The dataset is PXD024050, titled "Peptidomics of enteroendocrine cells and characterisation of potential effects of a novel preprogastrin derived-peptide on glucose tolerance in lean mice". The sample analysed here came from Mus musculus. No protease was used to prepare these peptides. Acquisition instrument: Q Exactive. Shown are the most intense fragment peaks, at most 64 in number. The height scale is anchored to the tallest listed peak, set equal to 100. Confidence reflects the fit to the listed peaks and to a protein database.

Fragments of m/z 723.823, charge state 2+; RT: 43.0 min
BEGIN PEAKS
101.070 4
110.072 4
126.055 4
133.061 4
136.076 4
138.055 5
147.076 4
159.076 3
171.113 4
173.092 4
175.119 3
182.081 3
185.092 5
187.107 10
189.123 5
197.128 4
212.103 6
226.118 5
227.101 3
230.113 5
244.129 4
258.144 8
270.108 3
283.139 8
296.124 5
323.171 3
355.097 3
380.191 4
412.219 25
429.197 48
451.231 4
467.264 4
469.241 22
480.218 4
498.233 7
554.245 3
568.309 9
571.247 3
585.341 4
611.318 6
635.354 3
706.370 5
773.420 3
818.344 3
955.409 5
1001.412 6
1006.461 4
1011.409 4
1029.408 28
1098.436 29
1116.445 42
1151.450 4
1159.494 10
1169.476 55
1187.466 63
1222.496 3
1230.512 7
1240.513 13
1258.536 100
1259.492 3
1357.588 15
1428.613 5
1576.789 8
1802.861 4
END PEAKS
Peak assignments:
189.123  y2+ +VA
1006.461  y10+
1029.408  b9+
1116.445  b10+ +S
1187.466  b11+ +A
1258.536  b12+ +A
1357.588  b13+ +V
171.113  y2-H2O+
1011.409  b9-H2O+
1098.436  b10-H2O+
1169.476  b11-H2O+
1240.513  b12-H2O+
1001.412  a9+
1159.494  a11+
159.076  int. SA
212.103  int. SAA-H2O
230.113  int. SAA
101.070  imm(Q)
110.072  imm(H)
First choice: (ac)-SSSHSRC(cam)GQSAAVA (90%)
Modified residues: acetylation on the N-terminus and carbamidomethylation on C7 | Theoretical neutral mass: 1445.6317 Da | Intensity explained: 58% | Bonds covered: 6 of 13 | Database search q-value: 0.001 | Residues whose order the peaks leave open: S1-H4, S5-Q9